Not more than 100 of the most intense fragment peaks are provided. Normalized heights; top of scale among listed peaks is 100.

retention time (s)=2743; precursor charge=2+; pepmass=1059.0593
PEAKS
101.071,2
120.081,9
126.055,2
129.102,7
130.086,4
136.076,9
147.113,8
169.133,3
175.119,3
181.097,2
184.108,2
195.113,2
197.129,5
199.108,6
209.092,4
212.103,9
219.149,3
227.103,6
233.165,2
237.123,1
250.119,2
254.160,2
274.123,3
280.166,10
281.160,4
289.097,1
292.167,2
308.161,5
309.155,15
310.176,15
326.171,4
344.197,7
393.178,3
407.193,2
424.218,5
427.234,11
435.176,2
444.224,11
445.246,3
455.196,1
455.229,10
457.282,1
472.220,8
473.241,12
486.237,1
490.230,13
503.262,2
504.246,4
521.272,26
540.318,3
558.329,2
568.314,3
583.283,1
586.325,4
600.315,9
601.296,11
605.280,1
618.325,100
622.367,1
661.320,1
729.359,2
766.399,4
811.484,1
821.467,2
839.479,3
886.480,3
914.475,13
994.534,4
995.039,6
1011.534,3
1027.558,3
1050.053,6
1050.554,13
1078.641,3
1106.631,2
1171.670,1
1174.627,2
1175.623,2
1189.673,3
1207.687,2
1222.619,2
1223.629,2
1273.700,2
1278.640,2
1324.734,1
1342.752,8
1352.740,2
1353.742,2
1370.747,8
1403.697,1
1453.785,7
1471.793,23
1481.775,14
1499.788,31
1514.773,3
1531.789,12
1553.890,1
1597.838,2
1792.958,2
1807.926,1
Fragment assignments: 120.081 -> Imm-F, 129.102 -> y1-H2O, 130.086 -> y1-NH3, 136.076 -> Imm-Y, 147.113 -> y1, 169.133 -> PV-CO internal, 184.108 -> PN-CO internal, 195.113 -> PP internal, 197.129 -> PV internal, 199.108 -> a2, 209.092 -> b2-H2O, 212.103 -> PN internal, 227.103 -> b2, 254.160 -> PR internal, 292.167 -> y2-H2O, 308.161 -> b3-H2O, 309.155 -> PPN internal, 310.176 -> y2, 326.171 -> b3, 344.197 -> PVF internal, 407.193 -> y3-NH3, 424.218 -> y3, 445.246 -> a4, 455.229 -> b4-H2O, 457.282 -> PVFI internal, 472.220 -> PPNY internal, 473.241 -> b4, 503.262 -> y4-H2O, 504.246 -> y4-NH3, 521.272 -> y4, 558.329 -> a5, 568.314 -> b5-H2O, 586.325 -> b5, 601.296 -> y5-NH3, 618.325 -> y5, 622.367 -> PRPGIT internal, 661.320 -> PGITYE internal, 729.359 -> y6-H2O, 766.399 -> y13²⁺, 811.484 -> a7, 821.467 -> b7-H2O, 839.479 -> b7, 994.534 -> y17²⁺, 995.039 -> y17²⁺ iso1, 1050.053 -> precursor-H2O²⁺, 1050.554 -> precursor-NH3²⁺, 1078.641 -> a10, 1106.631 -> b10, 1189.673 -> b11-H2O, 1207.687 -> b11, 1278.640 -> y11, 1342.752 -> a12, 1352.740 -> b12-H2O, 1353.742 -> b12-H2O iso1, 1370.747 -> b12, 1471.793 -> a13, 1481.775 -> b13-H2O, 1499.788 -> b13, 1514.773 -> y13-NH3, 1531.789 -> y13, 1807.926 -> b16
Ranked matches: {"EPVFIPRPGITYEPPNYK": "99%"}
Modifications: none; Precursor mass error: +2.2 ppm; Share of listed intensity explained: 77%; Bonds covered: 14 of 17; Neutral mass: 2116.104 Da

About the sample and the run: The material is from Homo sapiens. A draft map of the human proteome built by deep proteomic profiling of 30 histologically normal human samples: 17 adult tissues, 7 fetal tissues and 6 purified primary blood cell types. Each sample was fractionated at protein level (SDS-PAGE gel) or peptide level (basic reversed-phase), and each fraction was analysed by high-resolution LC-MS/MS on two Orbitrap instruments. Experimental condition: clinical group: histologically normal; time: adult; material: heart; extract: SDS-PAGE gel protein fractionation; method: gel fractionation, LTQ Orbitrap Velos; fraction: 22. The protein sample was treated with trypsin for digestion. Dissociation method: HCD.